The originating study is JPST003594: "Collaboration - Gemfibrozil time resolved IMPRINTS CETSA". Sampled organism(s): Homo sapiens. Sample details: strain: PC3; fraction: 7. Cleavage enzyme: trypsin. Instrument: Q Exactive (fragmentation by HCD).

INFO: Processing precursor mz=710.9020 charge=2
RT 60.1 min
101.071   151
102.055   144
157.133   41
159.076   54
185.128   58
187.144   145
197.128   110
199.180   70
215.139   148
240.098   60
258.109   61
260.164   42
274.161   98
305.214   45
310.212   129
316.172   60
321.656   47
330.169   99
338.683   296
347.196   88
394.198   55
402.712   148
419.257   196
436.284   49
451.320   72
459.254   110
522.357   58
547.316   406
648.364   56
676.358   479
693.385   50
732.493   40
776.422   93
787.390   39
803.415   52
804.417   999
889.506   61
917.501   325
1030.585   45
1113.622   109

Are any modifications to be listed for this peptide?
Yes; a TMTpro tag on the N-terminus.

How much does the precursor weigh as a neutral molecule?
First m/z − 1.00728, then × 2: 1419.789 Da.

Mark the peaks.
b1 +[TMTpro]-N (419.26); b2 +Q (547.32); b3 +E (676.36); b4 +Q (804.42); b5 +L (917.50); b6 +L (1030.59); y2-H2O (159.08); b4-NH3 (787.39); b7-H2O (1113.62); a3 (648.36); a4 (776.42); a5 (889.51); LA-CO internal (157.13); LA internal (185.13); LT-CO internal (187.14); LT-H2O internal (197.13); LT internal (215.14); QE-H2O internal (240.10); QE internal (258.11); Imm-Q (101.07); Imm-E (102.06); cleaved tag (305.21)

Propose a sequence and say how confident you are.
#1 [TMTpro]-NQEQLLTLAS [almost certain]

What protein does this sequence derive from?
Heme-binding protein 2 (HEBP2, Q9Y5Z4), residues 151 to 160.

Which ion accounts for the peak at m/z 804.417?
m/z 804.417 is due to b4, that is, the first 4 residues (NQEQ), charge 1+.

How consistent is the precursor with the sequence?
The computed m/z is 710.9020; the error is therefore 0.0 ppm.